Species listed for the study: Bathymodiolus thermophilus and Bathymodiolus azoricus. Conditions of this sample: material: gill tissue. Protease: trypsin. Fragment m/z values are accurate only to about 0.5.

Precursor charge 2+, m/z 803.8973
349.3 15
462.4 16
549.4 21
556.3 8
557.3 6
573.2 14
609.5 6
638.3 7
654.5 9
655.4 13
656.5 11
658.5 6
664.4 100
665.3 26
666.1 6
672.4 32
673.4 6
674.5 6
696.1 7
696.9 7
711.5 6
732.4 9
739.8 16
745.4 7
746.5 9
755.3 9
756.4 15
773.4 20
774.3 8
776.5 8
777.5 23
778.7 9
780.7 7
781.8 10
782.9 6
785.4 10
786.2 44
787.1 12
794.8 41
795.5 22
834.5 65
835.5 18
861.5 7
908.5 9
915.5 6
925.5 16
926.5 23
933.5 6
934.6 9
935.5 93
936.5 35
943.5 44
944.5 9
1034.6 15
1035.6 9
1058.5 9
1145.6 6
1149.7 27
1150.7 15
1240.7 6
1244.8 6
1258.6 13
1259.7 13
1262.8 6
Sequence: GASNQDVTGLN[Deamidated]SITTK
P(correct): 99%
Elemental formula: C65H111N19O28
Bonds covered: 10 of 15
Neutral mass: 1605.780 Da
Peak assignments:
y3: 349.3
y4: 462.4
y5: 549.4
y6: 664.4
y7: 777.5
y8: 834.5
y9: 935.5
y10: 1034.6
y11: 1149.7
y14++: 739.8
b6: 573.2
b7: 672.4
b8: 773.4
b10: 943.5
b11: 1058.5
b12: 1145.6
b13: 1258.6
y12-H2O: 1259.7
b6-NH3: 556.3
b7-NH3: 655.4
b8-H2O: 755.3
b8-NH3: 756.4
b10-H2O: 925.5
b10-NH3: 926.5
b13-H2O: 1240.7
a8: 745.4
a10: 915.5
prec-H2O++: 794.8
y6 13C: 665.3
b7 13C: 673.4
b8 13C: 774.3
y7 13C: 778.7
y8 13C: 835.5
y9 13C: 936.5
b10 13C: 944.5
y10 13C: 1035.6
y11 13C: 1150.7